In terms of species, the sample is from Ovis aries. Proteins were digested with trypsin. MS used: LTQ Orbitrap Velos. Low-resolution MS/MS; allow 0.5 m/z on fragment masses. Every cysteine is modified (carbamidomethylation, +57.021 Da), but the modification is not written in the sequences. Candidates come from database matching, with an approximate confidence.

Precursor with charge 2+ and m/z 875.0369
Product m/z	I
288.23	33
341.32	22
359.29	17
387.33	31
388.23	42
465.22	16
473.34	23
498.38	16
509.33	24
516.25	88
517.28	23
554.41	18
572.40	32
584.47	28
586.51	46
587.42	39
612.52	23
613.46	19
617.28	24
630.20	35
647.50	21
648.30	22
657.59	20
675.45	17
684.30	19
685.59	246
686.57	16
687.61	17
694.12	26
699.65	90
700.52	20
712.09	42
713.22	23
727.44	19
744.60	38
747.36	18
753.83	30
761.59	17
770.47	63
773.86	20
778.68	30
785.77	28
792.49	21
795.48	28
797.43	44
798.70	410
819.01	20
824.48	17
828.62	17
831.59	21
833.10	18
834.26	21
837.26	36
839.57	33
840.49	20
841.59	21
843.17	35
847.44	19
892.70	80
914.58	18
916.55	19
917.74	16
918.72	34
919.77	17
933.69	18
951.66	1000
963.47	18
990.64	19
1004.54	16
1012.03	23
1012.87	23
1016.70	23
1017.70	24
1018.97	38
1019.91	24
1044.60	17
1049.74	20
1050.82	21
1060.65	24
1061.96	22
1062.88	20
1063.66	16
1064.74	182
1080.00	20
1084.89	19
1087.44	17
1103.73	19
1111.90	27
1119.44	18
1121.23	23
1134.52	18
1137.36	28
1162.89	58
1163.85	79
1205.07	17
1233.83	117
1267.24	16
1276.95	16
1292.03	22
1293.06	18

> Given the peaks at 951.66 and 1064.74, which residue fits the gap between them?
Gap: 113.08 | Match: leucine or isoleucine (L/I) | Residue mass: 113.08

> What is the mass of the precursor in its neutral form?
1748.059 Da, from (m/z − 1.00728) × 2.

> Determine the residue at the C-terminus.
Lysine, i.e. K.

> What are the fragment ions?
m/z 516.25: y5
m/z 587.42: y6
m/z 951.66: y10
m/z 1064.74: y11
m/z 1163.85: y12
m/z 473.34: b4
m/z 586.51: b5
m/z 685.59: b6
m/z 798.70: b7
m/z 1162.89: b11
m/z 1233.83: b12
m/z 517.28: y5 isotope

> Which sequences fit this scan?
* LLVFLVIPPAVAPGTNK: 99%

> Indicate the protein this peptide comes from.
Chitinase domain containing 1 (CHID1, A0AC11BEU0), residues 221 to 237; the same sequence is also encoded elsewhere (other genes: 2).

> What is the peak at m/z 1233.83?
m/z 1233.83, ion b12, the first 12 residues (LLVFLVIPPAVA), charge 1+.

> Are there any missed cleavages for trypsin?
Zero.

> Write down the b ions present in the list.
b4, b5, b6, b7, b11 and b12.